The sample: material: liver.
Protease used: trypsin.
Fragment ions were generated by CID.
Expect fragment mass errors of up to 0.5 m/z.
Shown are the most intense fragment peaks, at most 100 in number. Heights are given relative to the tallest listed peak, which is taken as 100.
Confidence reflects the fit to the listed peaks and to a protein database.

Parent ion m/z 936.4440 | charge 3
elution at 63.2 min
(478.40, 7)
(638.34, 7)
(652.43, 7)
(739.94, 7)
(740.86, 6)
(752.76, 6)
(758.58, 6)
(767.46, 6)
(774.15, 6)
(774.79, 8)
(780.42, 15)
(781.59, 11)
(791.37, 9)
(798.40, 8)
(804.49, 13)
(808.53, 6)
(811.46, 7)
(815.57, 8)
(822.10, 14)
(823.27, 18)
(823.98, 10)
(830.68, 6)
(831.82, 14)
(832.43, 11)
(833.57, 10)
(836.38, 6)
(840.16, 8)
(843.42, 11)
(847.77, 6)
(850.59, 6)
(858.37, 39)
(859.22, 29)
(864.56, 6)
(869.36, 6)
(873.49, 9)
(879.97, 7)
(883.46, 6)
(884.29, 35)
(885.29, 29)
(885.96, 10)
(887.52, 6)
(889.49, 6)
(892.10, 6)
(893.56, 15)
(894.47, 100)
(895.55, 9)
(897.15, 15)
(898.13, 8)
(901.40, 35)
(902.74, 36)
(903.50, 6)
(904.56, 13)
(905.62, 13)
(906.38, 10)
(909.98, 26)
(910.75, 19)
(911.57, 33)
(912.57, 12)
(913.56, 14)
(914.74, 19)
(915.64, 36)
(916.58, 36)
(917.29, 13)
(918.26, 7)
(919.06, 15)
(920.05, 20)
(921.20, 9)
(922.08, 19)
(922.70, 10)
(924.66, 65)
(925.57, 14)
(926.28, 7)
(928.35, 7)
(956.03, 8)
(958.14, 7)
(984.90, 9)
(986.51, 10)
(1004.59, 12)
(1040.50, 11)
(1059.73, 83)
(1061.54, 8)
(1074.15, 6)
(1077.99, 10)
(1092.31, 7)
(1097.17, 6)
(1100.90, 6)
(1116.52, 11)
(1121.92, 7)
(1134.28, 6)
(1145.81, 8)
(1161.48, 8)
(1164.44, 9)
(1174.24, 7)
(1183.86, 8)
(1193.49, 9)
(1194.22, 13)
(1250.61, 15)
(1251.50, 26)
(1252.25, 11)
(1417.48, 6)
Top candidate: (+57.02)-HIDC(+57.02)ASVYGNETEIGEALKESVGSGK
How sure: tentative
Also possible: H(+57.02)IDC(+57.02)ASVYGNETEIGEALKESVGSGK (doubtful)
Same sequence; the site is what is uncertain.
Observed mass: 2806.310 Da
Explained peaks for the leading candidate:
  652.43 b11++
  767.46 b13++
  791.37 y8
  823.98 b14++
  843.42 b15-H2O++
  887.52 y9-NH3
  902.74 y18++
  904.56 y9
  917.29 b16++
  984.90 y19++
  1077.99 y21++
  1161.48 y12
  1193.49 y23++